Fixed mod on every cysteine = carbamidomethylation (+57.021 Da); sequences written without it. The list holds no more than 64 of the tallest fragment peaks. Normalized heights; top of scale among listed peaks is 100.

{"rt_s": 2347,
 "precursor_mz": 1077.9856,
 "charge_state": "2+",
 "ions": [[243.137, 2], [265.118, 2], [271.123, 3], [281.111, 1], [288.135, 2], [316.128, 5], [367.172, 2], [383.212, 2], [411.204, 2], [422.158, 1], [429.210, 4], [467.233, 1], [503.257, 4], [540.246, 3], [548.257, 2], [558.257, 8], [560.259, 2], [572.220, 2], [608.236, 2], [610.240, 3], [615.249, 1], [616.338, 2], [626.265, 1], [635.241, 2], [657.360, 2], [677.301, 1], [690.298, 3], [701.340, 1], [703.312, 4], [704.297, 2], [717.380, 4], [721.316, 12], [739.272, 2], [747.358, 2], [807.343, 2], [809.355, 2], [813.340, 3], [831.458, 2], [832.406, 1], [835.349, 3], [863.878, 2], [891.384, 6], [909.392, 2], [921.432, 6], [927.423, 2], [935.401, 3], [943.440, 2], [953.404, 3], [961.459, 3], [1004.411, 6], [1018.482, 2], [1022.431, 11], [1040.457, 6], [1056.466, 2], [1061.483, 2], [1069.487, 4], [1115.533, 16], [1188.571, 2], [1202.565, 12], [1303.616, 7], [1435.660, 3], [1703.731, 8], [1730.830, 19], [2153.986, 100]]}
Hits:
* EWIEYMTSPGEDTLAQER, 99%
Formula: C93H139N23O34S
Bonds covered: 13 of 17
Source protein: non-reducing end alpha-L-arabinofuranosidase (abfA, A0A0H3C6Q9)
Position in protein: 161-178
Residues whose order the peaks leave open: E1-W2, A15-R18
Peak labels: 503.257 -> y4+, 616.338 -> y5+, 717.380 -> y6+, 832.406 -> y7+, 961.459 -> y8+, 1018.482 -> y9+, 1115.533 -> y10+, 1202.565 -> y11+, 1303.616 -> y12+, 863.878 -> y15++, 316.128 -> b2+, 429.210 -> b3+, 558.257 -> b4+, 721.316 -> b5+, 953.404 -> b7+, 1040.457 -> b8+, 943.440 -> y8-H2O+, 411.204 -> b3-H2O+, 540.246 -> b4-H2O+, 703.312 -> b5-H2O+, 935.401 -> b7-H2O+, 1022.431 -> b8-H2O+, 288.135 -> a2+, 1069.487 -> prec-NH3++

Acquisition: Sample source (organism): Caulobacter vibrioides NA1000. Proteins were digested with trypsin. The experiment used timsTOF Pro as its mass spectrometer.